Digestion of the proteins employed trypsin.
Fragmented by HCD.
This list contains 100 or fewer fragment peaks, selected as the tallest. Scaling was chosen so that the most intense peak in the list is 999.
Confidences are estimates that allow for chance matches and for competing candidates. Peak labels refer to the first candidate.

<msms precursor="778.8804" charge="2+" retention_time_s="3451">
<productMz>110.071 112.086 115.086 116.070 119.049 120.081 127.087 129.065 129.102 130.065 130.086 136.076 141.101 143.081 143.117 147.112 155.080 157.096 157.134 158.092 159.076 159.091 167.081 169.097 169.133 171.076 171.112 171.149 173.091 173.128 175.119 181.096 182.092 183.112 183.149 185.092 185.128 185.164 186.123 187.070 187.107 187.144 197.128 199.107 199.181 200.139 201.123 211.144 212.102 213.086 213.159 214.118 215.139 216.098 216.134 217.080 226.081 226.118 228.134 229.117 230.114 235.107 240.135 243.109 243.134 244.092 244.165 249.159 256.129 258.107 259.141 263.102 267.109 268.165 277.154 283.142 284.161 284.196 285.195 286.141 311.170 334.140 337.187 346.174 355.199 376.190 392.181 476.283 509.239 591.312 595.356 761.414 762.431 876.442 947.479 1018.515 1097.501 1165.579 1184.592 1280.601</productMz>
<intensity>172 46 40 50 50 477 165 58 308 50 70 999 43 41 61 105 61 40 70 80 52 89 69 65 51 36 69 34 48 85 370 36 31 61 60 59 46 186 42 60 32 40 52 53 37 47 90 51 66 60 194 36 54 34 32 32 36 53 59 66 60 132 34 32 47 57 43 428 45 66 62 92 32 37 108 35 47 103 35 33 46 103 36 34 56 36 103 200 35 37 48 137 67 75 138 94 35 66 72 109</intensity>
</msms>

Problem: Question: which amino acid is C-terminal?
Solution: Arginine, written R.

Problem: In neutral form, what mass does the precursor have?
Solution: Using (m/z − 1.00728) × 2, the mass is 1555.746 Da.

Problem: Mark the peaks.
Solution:
mz,ion
175.12,y1
476.28,y4
591.31,y5
761.41,y7
876.44,y8
947.48,y9
1018.52,y10
1165.58,y11
1280.60,y12
277.15,b2
392.18,b3
158.09,y1-NH3
346.17,y3-NH3
259.14,b2-H2O
249.16,a2
115.09,internal-AA-CO
143.08,internal-AA
143.12,internal-AV-CO
159.08,internal-AD-CO
171.11,internal-AV
173.13,internal-LS-CO
183.11,internal-LS-H2O
187.07,internal-AD
201.12,internal-LS
229.12,internal-ID
235.11,internal-DF-CO
258.11,internal-AAD
263.10,internal-DF
286.14,internal-DAV
334.14,internal-DFA
112.09,R-NH3 immonium
120.08,F immonium
136.08,Y immonium

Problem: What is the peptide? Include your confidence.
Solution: YIDFAADAVDLSTR
Confidence in the match: 99%

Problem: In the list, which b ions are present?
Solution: b2 and b3.